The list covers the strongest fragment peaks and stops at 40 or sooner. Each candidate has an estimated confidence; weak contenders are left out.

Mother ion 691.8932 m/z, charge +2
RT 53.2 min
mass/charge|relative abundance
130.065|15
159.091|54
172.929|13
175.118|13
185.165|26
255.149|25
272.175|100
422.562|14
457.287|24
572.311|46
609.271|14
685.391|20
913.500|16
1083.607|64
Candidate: WIGLDLLN[+0.9840]GKPR
Confidence in the match: 98%
Mods: deamidation on N8
Formula: C64H103N17O17
Precursor error: +0.0 ppm
Explained intensity: 81%
Cleavages seen: 7 of 11
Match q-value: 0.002
Neutral mass: 1381.772 Da
Ions assigned: y1 (175.118); y2 (272.175); y4 (457.287); y5 (572.311); y6 (685.391); y8 (913.500); y10 (1083.607); y2-NH3 (255.149); imm(W) (159.091)

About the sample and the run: Organism: Xenopus laevis. Digestion of the proteins employed trypsin. Data were collected on Q Exactive Plus.